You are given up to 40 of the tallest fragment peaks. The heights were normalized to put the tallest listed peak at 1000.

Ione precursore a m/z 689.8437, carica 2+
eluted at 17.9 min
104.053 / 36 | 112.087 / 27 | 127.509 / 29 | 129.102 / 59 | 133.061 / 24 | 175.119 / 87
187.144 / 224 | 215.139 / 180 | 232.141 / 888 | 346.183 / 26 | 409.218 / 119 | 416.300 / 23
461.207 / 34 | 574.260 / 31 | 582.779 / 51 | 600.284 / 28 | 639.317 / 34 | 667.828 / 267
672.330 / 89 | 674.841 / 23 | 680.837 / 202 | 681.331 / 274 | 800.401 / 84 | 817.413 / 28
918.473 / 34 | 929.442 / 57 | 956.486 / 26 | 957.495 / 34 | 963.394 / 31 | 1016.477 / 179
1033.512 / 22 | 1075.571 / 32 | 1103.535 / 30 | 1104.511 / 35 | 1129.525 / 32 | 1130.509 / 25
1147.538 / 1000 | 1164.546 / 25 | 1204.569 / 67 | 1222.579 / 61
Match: TLMSESLRNDGR 99%
PTMs: none
Molecular formula: C54H95N19O21S
Calculated mass: 1377.6671 Da
Precursor error: +4.2 ppm
Protein match: succinate dehydrogenase (Celly_1407, F0RHX0)
Position in protein: 282-293
Organism: Cellulophaga lytica
Peptide ends: one end was not made by the enzyme
Interpreted peaks: 1147.538 = b10+, 232.141 = y2+, 681.331 = p-NH3++, 187.144 = a2+, 680.837 = p-H2O++, 215.139 = b2+, 1016.477 = y9-NH3+, 409.218 = y7++, 175.119 = y1+, 800.401 = y7-NH3+, 1204.569 = b11+, 929.442 = y8-NH3+, 582.779 = y10++, 104.053 = immonium M, 461.207 = y4+, 918.473 = b8+, 639.317 = y11++, 1129.525 = b10-H2O+, 574.260 = y10-NH3++, 600.284 = y5-NH3+, 112.087 = immonium R-NH3, 346.183 = b3+, 1164.546 = y10+, 1130.509 = b10-NH3+, 1033.512 = y9+

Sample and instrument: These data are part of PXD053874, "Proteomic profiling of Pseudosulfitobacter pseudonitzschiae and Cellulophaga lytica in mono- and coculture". Species listed for the study: Cellulophaga lytica and Pseudosulfitobacter pseudonitzschiae. The sample: material: cells from agar colonies; medium: RMAR agar (1.2% agar). Digest: trypsin. Instrument: Orbitrap Exploris 480 (fragmentation by HCD).